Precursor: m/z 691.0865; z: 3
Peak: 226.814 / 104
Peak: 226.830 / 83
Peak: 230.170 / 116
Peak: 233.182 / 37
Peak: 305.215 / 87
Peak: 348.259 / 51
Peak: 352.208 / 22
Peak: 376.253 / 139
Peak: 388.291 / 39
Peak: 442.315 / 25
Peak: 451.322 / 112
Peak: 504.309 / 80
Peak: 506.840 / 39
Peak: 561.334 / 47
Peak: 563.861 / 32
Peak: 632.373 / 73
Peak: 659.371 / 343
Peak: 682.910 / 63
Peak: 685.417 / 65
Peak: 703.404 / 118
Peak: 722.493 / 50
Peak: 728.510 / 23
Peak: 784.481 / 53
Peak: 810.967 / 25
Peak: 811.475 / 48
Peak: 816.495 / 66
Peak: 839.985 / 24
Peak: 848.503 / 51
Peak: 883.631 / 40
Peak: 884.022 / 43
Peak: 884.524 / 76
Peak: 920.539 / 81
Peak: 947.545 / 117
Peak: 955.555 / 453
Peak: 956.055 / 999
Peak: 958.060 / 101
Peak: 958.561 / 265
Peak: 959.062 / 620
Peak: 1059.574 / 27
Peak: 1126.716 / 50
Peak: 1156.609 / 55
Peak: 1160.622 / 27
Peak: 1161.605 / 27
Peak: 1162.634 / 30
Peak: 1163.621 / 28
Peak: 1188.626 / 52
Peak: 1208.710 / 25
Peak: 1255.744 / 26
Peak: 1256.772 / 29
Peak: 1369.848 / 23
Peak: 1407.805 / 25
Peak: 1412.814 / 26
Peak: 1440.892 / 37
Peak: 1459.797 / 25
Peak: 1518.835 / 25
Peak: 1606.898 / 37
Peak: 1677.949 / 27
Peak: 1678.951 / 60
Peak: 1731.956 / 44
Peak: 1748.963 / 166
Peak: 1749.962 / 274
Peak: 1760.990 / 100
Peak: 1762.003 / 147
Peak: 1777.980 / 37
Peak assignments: 451.322 is y1 +K[+304.2071], 883.631 is y2 +K[+304.2071], 442.315 is y2(2+), 506.840 is y3(2+) +E, 1126.716 is y4 +N, 563.861 is y4(2+), 1255.744 is y5 +E, 784.481 is y9(2+), 848.503 is y10(2+) +Q, 376.253 is b1 +[+304.2071]-A, 504.309 is b2 +Q, 561.334 is b3 +G, 632.373 is b4 +A, 703.404 is b5 +A, 816.495 is b6 +L, 1059.574 is b8 +EN, 1188.626 is b9 +E, 810.967 is b10(2+) +K[+304.2071], 839.985 is y10-NH3(2+), 348.259 is a1, 1160.622 is a9, 685.417 is parent-NH3(3+), 305.215 is cleaved tag
ID: [+304.2071]-AQGAALENEK[+304.2071]K[+304.2071]
Assignment confidence: low, 60%
Close rivals: [+304.2071]-AQGAAIENEK[+304.2071]K[+304.2071] [very low, 30%]
The I/L forms fit the peaks equally well.
Measured neutral mass: 2070.238 Da

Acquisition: Source species: Bdellovibrio bacteriovorus HD100. The sample: strain: HD100 and K-12 MG1655; material: cell pellet; genotype: wild type; medium: Ca/HEPES buffer. Proteolytic enzyme: trypsin. MS instrument: Orbitrap Fusion Lumos.